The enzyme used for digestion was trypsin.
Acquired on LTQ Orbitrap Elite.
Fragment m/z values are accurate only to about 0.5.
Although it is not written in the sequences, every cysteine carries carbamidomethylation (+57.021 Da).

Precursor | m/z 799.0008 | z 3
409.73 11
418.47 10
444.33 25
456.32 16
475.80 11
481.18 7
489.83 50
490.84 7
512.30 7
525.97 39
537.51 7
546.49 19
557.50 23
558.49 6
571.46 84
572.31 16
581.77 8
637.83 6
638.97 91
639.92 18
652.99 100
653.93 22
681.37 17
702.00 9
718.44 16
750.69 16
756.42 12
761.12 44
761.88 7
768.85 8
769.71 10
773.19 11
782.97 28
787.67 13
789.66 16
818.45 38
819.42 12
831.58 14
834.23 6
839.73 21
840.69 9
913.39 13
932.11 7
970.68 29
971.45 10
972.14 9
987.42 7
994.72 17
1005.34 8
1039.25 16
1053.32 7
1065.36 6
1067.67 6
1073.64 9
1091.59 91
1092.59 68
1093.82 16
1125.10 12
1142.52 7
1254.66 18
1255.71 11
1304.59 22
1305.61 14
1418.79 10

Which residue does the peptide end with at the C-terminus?
K, that is, lysine.

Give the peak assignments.
456.32 is y4+; 718.44 is y6+ +FD; 831.58 is y7+ +L; 1091.59 is y9+ +PY; 546.49 is y9++; 1254.66 is y10+ +Y; 789.66 is y12++ +CY; 1005.34 is y15++ +MYH; 761.12 is y17+++ +RD; 681.37 is b5+; 818.45 is b6+ +H; 409.73 is b6++; 489.83 is b7++ +C; 1304.59 is b9+ +YY; 652.99 is b9++; 782.97 is b11++ +PY; 839.73 is b12++ +L; 970.68 is b14++ +FD; 1039.25 is b15++ +H; 1067.67 is b16++ +G; 1125.10 is b17++ +D; 750.69 is b17+++; 1073.64 is y9-H2O+; 537.51 is y9-H2O++; 571.46 is y5+ or b8++; 819.42 is b6+ 13C; 1092.59 is y9+ 13C; 1255.71 is y10+ 13C; 1305.61 is b9+ 13C

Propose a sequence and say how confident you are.
1. DRDMYHCYYPYLFDHGDK 0.99

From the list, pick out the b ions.
b5, b6, b7, b9, b11, b12, b14, b15, b16 and b17.

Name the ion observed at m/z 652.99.
The signal at m/z 652.99 is annotated b9++: the first 9 residues (DRDMYHCYY), charge 2+.

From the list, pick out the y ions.
y4, y6, y7, y9, y10, y12, y15 and y17.